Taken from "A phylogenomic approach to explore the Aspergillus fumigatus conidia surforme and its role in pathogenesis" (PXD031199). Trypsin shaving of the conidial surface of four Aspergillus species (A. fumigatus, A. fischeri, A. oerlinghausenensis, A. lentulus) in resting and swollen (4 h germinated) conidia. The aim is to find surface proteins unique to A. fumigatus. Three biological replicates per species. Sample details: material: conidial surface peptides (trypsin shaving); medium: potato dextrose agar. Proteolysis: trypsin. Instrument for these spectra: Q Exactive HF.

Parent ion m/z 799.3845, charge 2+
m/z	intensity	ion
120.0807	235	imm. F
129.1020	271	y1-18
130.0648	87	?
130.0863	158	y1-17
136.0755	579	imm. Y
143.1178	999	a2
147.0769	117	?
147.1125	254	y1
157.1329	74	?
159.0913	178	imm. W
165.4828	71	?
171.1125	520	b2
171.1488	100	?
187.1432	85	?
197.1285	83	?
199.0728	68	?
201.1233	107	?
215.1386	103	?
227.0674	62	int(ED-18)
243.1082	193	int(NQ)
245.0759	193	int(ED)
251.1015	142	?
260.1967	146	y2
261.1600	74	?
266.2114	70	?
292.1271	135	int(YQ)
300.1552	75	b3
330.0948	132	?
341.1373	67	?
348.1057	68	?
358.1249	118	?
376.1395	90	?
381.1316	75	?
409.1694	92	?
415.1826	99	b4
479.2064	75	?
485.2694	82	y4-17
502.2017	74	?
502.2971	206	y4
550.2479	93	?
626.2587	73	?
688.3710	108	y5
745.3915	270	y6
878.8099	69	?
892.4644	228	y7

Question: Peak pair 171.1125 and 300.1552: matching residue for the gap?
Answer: The match is glutamate (E): gap 129.0427, residue mass 129.0426.

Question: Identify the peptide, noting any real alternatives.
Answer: AVEDYQFGWNQLK (0.99)

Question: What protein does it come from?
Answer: Probable arabinan endo-1,5-alpha-L-arabinosidase C (abnC, Q4W930, Aspergillus fumigatus), residues 301 to 313; it is shared, with other genes numbering 2.

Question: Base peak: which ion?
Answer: Peak at m/z 143.1178, assigned a2: the first 2 residues (AV), charge 1+, minus CO.